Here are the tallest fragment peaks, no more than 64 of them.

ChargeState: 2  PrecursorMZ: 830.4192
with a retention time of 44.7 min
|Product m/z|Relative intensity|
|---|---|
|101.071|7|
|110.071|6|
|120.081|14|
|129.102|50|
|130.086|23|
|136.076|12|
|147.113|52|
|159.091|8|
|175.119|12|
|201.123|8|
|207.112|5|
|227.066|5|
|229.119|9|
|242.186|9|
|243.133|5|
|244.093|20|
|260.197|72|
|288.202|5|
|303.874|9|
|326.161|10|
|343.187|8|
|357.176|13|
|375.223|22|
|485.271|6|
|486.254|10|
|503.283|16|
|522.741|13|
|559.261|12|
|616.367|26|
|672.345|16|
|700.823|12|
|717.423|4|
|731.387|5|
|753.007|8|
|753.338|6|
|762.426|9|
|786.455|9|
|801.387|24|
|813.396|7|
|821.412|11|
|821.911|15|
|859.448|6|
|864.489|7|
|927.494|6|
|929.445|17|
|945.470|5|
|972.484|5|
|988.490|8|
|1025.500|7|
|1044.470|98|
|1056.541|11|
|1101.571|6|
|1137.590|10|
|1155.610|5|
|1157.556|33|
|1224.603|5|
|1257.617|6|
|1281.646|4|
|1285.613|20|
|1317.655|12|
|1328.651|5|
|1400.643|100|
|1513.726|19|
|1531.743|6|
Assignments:
| m/z | ion |
|---|---|
| 101.071 | immonium Q |
| 129.102 | y1-H2O |
| 130.086 | y1-NH3 |
| 147.113 | y1 |
| 159.091 | immonium W |
| 201.123 | int. DI-CO |
| 229.119 | int. DI |
| 242.186 | y2-H2O |
| 243.133 | int. EI |
| 244.093 | int. QD |
| 260.197 | y2 |
| 326.161 | b2-NH3 |
| 343.187 | b2 |
| 357.176 | int. QDI |
| 375.223 | y3 |
| 485.271 | y4-H2O |
| 486.254 | y4-NH3 |
| 503.283 | y4 |
| 522.741 | b8++ |
| 559.261 | b4 |
| 616.367 | y5 |
| 672.345 | b5 |
| 700.823 | b11++ |
| 731.387 | y6 |
| 801.387 | b6 |
| 821.412 | p-H2O++ |
| 821.911 | p-NH3++ |
| 859.448 | y7 |
| 929.445 | b7 |
| 988.490 | y8 |
| 1044.470 | b8 |
| 1101.571 | y9 |
| 1157.556 | b9 |
| 1257.617 | a10 |
| 1285.613 | b10 |
| 1317.655 | y11 |
| 1400.643 | b11 |
| 1513.726 | b12 |
Proposed sequence: WRSEIEQDIQDLK (99%)
Modified residues: none | Elemental formula: C72H114N20O25 | Theoretical neutral mass: 1658.8264 Da | Precursor mass error: -1.5 ppm | Share of listed intensity explained: 81% | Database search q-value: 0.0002 | From protein: Ubiquitin carboxyl-terminal hydrolase 28 (USP28, Q96RU2) | Position in protein: 548-560 | Residues the ladder does not order: W1-R2, S3-E4

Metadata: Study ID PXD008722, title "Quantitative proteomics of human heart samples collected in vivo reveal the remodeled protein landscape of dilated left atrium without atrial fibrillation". Taxonomy: Homo sapiens. Sample details: material: right atrium biopsy; clinical group: mitral valve regurgitation; fraction: 11. Peptides were generated by digestion with trypsin. The instrument in this experiment was Q Exactive; ions were fragmented by HCD.